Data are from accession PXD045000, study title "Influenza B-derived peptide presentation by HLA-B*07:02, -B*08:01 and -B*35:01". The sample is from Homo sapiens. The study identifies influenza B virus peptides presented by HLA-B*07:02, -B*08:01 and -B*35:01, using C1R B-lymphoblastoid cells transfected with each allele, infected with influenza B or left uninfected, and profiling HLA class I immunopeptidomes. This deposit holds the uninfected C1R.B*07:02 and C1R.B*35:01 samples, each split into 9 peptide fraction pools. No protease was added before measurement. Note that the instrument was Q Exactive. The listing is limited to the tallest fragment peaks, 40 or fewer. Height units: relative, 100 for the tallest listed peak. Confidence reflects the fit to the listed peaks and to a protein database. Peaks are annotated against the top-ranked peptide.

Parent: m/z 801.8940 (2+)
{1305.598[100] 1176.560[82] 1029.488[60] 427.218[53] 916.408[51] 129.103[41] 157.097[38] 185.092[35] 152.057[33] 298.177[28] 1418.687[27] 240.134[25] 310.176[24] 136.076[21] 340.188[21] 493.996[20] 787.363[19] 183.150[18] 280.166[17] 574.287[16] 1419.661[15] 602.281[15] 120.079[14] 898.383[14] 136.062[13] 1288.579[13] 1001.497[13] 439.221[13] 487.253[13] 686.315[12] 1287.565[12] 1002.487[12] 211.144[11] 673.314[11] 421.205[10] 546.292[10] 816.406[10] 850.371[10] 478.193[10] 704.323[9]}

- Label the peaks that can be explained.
  120.079 is imm F, 136.076 is imm Y, 157.097 is a2, 183.150 is internal PI-CO, 185.092 is b2, 211.144 is internal PI, 280.166 is b3-H2O, 298.177 is b3, 310.176 is y2, 340.188 is internal PIE, 421.205 is y3-H2O, 427.218 is b4, 439.221 is y3, 478.193 is internal ENAY, 487.253 is internal PIEF, 546.292 is a5, 574.287 is b5, 602.281 is y4, 673.314 is y5, 787.363 is y6, 816.406 is b7, 898.383 is y7-H2O, 916.408 is y7, 1001.497 is b9, 1029.488 is y8, 1176.560 is y9, 1288.579 is y10-NH3, 1305.598 is y10, 1418.687 is y11

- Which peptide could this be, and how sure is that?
  SPIEFLENAYEKY - 99%